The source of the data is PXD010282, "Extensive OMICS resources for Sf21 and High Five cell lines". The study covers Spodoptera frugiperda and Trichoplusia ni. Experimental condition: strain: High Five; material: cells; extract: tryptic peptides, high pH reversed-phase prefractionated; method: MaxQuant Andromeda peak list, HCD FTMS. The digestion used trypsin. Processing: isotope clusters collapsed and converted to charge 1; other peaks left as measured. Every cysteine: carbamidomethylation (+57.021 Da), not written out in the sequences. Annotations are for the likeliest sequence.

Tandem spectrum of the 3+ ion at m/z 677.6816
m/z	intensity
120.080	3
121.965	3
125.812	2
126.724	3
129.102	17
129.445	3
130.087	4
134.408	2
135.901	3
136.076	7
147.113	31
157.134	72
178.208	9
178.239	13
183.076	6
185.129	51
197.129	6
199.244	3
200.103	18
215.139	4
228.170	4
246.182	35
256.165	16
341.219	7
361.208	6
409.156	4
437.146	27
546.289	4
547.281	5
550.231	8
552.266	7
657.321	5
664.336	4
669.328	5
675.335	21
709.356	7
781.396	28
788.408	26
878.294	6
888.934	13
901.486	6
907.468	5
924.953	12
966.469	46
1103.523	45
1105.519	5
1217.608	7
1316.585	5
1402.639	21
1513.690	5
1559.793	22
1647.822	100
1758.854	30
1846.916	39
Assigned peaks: 147.113 is y1 +K; 246.182 is y2 +V; 361.208 is y3 +D; 546.289 is y5 +NA; 709.356 is y6 +Y; 966.469 is y8 +WA; 1103.523 is y9 +H; 552.266 is y9(2+); 1647.822 is y15; 1846.916 is y17 +AQ; 185.129 is b2 +AL; 256.165 is b3 +A; 129.102 is y1-H2O; 130.087 is y1-NH3; 1758.854 is y16-NH3; 157.134 is a2; 228.170 is a3; 200.103 is AQ internal; 136.076 is imm(Y)
Likeliest peptide: ALAQSGSSLLHWAYNADVK
How sure: 99%
Modified residues: none
Monoisotopic mass: 2030.0221 Da
Precursor mass error: +0.4 ppm
Cleavages seen: 10 of 18
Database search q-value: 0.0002
Protein match: Carboxylic ester hydrolase (LOC113497045, A0A7E5VVH3)
Protein positions: 212-230
Organism: Trichoplusia ni
Precursor neutral mass: 2030.023 Da
Stretches of unproven order: A1-L2, S5-L10, W12-A13, N15-A16